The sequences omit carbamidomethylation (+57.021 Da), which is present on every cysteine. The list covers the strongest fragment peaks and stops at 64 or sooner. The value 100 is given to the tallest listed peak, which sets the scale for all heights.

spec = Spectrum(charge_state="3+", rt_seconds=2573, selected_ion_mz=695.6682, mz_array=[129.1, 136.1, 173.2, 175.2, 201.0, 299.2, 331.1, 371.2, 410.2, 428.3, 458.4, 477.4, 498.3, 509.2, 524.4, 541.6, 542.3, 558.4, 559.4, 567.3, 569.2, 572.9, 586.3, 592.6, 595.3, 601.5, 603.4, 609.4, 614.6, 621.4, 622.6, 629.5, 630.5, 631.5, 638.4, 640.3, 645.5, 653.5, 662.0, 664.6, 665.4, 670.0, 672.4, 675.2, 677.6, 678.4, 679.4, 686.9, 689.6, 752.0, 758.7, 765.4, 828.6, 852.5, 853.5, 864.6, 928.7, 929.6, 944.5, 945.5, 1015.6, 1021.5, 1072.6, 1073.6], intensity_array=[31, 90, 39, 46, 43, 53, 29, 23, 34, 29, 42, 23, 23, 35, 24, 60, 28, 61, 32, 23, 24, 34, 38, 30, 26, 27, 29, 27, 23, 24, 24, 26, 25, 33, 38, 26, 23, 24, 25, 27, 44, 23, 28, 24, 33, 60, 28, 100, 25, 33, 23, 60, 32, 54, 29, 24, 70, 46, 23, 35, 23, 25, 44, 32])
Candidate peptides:
  TASPGTAPATSAGYSSGYSPVR [0.99]
Formula: C89H137N25O33 | Source protein: RNA recognition motif-containing protein (TGME49_265530, A0A125YR63) | Organism: Toxoplasma gondii | Precursor neutral mass: 2083.983 Da | Order taken from the database: T1-A2, S3-A7, P8-A12, P20-V21
Peaks accounted for: 175.2: y1, 371.2: y3, 458.4: y4, 621.4: y5, 678.4: y6, 765.4: y7, 852.5: y8, 1015.6: y9, 1072.6: y10, 173.2: b2, 586.3: b7, 603.4: y5-H2O, 665.4: b8-H2O, 498.3: b12-H2O++ or b6-NH3, 136.1: imm. Y, 679.4: y6 iso1, 853.5: y8 iso1, 1073.6: y10 iso1

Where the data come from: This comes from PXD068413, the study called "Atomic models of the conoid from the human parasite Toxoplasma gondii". Taxonomy: Toxoplasma gondii. Proteins were proteolysed with trypsin. The peptides were measured on Orbitrap Eclipse. MS2 resolution: low (0.5 m/z tolerance).